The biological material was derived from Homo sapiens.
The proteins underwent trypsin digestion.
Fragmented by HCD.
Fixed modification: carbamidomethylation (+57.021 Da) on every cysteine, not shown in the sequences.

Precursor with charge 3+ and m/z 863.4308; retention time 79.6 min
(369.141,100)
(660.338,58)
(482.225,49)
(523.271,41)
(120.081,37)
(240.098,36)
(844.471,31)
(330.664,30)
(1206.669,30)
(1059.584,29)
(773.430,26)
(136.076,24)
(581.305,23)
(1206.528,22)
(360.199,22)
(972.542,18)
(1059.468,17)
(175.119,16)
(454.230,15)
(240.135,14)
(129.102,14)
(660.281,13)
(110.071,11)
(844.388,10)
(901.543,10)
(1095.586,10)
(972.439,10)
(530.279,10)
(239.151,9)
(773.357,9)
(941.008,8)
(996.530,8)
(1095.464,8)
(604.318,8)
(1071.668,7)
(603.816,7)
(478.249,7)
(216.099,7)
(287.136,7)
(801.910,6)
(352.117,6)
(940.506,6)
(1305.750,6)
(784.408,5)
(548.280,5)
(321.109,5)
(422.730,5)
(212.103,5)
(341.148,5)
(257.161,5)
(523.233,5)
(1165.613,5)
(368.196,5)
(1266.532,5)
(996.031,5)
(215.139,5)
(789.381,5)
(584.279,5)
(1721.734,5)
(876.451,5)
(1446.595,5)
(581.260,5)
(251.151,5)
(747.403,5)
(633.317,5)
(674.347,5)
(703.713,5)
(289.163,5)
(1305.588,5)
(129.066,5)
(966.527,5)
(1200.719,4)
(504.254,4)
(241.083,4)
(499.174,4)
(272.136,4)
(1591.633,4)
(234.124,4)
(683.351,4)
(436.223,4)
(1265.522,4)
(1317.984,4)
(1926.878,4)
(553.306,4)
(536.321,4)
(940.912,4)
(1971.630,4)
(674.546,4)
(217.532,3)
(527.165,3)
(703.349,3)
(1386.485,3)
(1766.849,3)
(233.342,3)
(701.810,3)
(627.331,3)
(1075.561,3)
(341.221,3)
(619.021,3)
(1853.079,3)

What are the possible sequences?
[Gln->pyro-Glu]-QQELVQKEESTVFSQAIHYANR
Assignment confidence: 99%

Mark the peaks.
b3	369.141
b4	482.225
y4	523.271
imm F	120.081
b2	240.098
y5^2	330.664
imm Y	136.076
y3	360.199
y1	175.119
a4	454.230
imm H	110.071
y9^2	530.279
y10^2+i	604.318
y10^2	603.816
y8-NH3^2	478.249
SQA internal	287.136
b3-NH3	352.117
b9^2	548.280
y7^2	422.730
a2	212.103
a3	341.148
y2	289.163
y2-NH3	272.136
LVQ internal	341.221

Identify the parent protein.
Myotubularin-related protein 5 (SBF1, O95248), residues 743 to 764.

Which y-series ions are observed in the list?
y1, y2, y3, y4, y5, y7, y9 and y10.

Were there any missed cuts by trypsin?
Missed after K7; count 1.